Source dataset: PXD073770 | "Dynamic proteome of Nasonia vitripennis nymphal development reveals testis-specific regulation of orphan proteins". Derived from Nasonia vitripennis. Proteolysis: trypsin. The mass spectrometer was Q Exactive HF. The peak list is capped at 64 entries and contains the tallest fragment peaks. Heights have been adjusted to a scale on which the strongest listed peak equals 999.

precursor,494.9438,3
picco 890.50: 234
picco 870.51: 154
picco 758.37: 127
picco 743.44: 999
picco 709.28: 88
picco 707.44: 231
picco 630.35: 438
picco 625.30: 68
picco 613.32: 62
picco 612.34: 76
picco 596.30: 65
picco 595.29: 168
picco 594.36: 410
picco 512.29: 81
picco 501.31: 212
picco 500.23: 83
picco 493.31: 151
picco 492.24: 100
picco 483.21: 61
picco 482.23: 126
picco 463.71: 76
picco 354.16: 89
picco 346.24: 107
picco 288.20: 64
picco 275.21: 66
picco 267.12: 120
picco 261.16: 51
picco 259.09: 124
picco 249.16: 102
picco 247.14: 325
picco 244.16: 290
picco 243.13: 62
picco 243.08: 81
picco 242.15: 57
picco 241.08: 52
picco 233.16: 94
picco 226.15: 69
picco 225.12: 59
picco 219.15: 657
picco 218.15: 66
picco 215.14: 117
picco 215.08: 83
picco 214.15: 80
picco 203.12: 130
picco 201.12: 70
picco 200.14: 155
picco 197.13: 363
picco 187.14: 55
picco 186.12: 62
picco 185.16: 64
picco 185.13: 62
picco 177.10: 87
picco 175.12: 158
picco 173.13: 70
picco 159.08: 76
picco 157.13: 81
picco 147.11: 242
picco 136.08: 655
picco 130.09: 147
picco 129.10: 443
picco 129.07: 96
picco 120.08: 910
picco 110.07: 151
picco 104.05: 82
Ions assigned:
147.11 → y(1) +K
275.21 → y(2) +K
346.24 → y(3) +A
493.31 → y(4) +F
594.36 → y(5) +T
707.44 → y(6) +L
870.51 → y(7) +Y
242.15 → b(2) +QI
500.23 → b(4) +EE
613.32 → b(5) +L
129.10 → y(1)-H2O
130.09 → y(1)-NH3
612.34 → y(10)-H2O++
225.12 → b(2)-NH3
354.16 → b(3)-NH3
482.23 → b(4)-H2O
483.21 → b(4)-NH3
758.37 → b(6)-H2O
214.15 → a(2)
120.08 → F immonium
136.08 → Y immonium
Top candidate: QIEELYLTFAKK (confident)
Modified residues: none
Calculated monoisotopic mass: 1481.8130 Da
Precursor mass error: -2.3 ppm
Observed mass: 1481.810 Da
Probable co-eluting peptide: VFLENVIR/2 at m/z 495.29, with y(1) 175.12, b(2) 247.14, y(2) 288.20, y(4) 501.31, y(5) 630.35, y(6) 743.44, y(7) 890.50